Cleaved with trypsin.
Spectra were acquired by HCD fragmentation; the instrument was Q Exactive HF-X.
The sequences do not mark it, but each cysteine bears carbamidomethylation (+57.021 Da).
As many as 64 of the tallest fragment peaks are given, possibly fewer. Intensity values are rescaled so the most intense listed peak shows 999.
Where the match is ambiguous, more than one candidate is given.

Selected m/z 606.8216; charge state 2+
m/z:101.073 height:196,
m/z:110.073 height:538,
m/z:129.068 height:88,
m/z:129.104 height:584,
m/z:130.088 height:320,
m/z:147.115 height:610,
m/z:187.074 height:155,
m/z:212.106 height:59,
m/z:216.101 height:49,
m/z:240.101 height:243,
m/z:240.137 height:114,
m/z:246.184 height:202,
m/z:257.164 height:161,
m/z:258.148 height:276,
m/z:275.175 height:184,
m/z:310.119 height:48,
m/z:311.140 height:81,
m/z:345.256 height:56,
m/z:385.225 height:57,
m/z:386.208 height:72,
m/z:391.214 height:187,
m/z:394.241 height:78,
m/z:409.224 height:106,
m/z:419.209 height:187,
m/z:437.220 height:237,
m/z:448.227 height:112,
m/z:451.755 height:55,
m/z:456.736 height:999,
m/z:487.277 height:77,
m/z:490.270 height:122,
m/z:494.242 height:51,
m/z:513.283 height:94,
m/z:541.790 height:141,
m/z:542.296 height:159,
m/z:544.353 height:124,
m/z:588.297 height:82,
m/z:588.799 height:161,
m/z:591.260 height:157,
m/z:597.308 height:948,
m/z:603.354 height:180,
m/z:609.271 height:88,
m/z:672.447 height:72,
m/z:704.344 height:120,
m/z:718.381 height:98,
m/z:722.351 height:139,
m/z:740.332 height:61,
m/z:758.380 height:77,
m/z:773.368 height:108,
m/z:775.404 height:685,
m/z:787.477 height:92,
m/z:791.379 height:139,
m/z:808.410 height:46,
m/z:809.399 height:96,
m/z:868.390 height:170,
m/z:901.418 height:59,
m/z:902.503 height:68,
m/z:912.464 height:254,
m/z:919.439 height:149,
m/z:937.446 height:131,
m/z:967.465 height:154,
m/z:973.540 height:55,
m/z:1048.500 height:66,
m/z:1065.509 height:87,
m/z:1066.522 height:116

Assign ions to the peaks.
101.07 -> imm(Q); 129.10 -> y1-H2O; 130.09 -> y1-NH3; 147.12 -> y1; 212.11 -> a2; 240.10 -> b2; 246.18 -> y2; 311.14 -> b3; 345.26 -> y3; 394.24 -> y7^2; 451.76 -> y8^2; 487.28 -> y9^2; 542.30 -> y10-H2O^2; 544.35 -> y5; 672.45 -> y6; 740.33 -> b7; 787.48 -> y7; 868.39 -> b8; 902.50 -> y8; 967.47 -> b9; 973.54 -> y9; 1066.52 -> b10

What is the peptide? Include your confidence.
[-17.0265]-QQADDKAQVVK (near certain, 99%)